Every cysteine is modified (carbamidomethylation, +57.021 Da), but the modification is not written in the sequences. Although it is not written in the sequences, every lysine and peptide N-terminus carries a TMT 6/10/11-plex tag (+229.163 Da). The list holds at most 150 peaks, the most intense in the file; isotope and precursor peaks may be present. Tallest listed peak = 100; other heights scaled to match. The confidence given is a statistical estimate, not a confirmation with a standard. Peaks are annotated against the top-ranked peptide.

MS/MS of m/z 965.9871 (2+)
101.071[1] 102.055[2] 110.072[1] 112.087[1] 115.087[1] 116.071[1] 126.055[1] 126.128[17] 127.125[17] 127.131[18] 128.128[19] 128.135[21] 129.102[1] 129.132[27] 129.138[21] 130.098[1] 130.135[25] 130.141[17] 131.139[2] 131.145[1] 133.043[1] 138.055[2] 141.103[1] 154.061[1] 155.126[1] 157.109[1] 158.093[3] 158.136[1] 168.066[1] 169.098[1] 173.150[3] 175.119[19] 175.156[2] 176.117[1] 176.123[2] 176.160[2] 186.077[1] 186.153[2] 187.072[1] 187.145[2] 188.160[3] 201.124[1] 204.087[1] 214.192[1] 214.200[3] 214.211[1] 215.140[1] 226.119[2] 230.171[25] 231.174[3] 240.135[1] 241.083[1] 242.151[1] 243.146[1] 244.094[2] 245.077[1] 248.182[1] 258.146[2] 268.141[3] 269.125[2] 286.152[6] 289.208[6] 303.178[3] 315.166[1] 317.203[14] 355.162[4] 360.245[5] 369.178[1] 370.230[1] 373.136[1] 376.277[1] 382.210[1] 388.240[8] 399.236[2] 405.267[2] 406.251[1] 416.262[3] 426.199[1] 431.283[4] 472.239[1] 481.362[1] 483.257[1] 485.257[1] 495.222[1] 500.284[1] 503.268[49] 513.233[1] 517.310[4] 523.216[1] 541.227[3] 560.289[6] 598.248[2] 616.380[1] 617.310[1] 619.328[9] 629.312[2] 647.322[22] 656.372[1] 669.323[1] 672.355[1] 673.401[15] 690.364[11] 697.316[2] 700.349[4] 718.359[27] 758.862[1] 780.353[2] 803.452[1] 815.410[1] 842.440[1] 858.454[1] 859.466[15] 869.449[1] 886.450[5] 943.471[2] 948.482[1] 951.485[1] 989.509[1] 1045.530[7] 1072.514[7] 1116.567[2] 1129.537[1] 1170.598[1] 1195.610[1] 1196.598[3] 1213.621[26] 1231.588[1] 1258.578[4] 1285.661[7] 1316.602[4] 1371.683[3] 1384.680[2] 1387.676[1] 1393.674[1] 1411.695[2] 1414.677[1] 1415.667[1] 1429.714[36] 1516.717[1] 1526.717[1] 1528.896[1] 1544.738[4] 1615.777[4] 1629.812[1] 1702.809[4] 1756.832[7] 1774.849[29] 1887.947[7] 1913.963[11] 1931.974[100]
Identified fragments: Q immonium at 101.071 | E immonium at 102.055 | R-NH3 immonium at 112.087 | reporter at 126.128 | reporter at 127.125 | reporter at 127.131 | reporter at 128.128 | reporter at 128.135 | reporter at 129.132 | reporter at 129.138 | reporter at 130.135 | reporter at 130.141 | reporter at 131.139 | reporter at 131.145 | int. AP-CO at 141.103 | y1-H2O at 157.109 | y1-NH3 at 158.093 | int. AP at 169.098 | y1 at 175.119 | y1 isotope at 176.123 | int. AD at 187.072 | int. TL-CO at 187.145 | int. VT at 201.124 | int. TL at 215.140 | int. PAG at 226.119 | intact tag at 230.171 | intact tag isotope at 231.174 | int. APA at 240.135 | int. LQ at 242.151 | int. ADG at 244.094 | int. GVT at 258.146 | y2-NH3 at 286.152 | a1 at 289.208 | y2 at 303.178 | b1 at 317.203 | int. PAGE at 355.162 | a2 at 360.245 | b2-H2O at 370.230 | int. GEGE at 373.136 | b2 at 388.240 | y3-NH3 at 399.236 | y3 at 416.262 | b3-H2O at 485.257 | y4-NH3 at 500.284 | b3 at 503.268 | y4 at 517.310 | int. PAGEGE at 541.227 | b4 at 560.289 | y5 at 616.380 | a5 at 619.328 | b5-H2O at 629.312 | b5 at 647.322 | y6-NH3 at 656.372 | y6 at 673.401 | a6 at 690.364 | b6-H2O at 700.349 | b6 at 718.359 | b7 at 815.410 | y8-NH3 at 842.440 | a8 at 858.454 | y8 at 859.466 | b8 at 886.450 | b9 at 943.471 | y10 at 1045.530 | b10 at 1072.514 | y11 at 1116.567 | b11 at 1129.537 | y12-H2O at 1195.610 | y12-NH3 at 1196.598 | y12 at 1213.621 | b12 at 1258.578 | y14 at 1371.683 | y15-NH3 at 1411.695 | b14 at 1414.677 | y16-NH3 at 1526.717
Peptide: SADGSAPAGEGEGVTLQR (confidence 99%)
Precursor mass error: +0.1 ppm
Intensity explained: 66%
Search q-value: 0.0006
Protein: Large neutral amino acids transporter small subunit 1 (SLC7A5, Q01650)
Species: Homo sapiens
Neutral mass: 1929.960 Da
Order not shown by the fragments: none

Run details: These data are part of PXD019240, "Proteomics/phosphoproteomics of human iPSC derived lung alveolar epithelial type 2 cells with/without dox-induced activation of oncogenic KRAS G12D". The biological material was derived from Homo sapiens. The sample: strain: iPSC line with NKX2-1 GFP and SFTPC tdTomato reporters; material: iPSC-derived alveolar epithelial type 2 cells; genotype: doxycycline-inducible KRAS G12D in AAVS1; extract: whole proteome; tmt mix: doxycycline vs vehicle. The proteins had been digested by trypsin. Instrument used: Q Exactive HF-X. Fragment m/z values are singly charged equivalents where a charge could be assigned, and as recorded otherwise.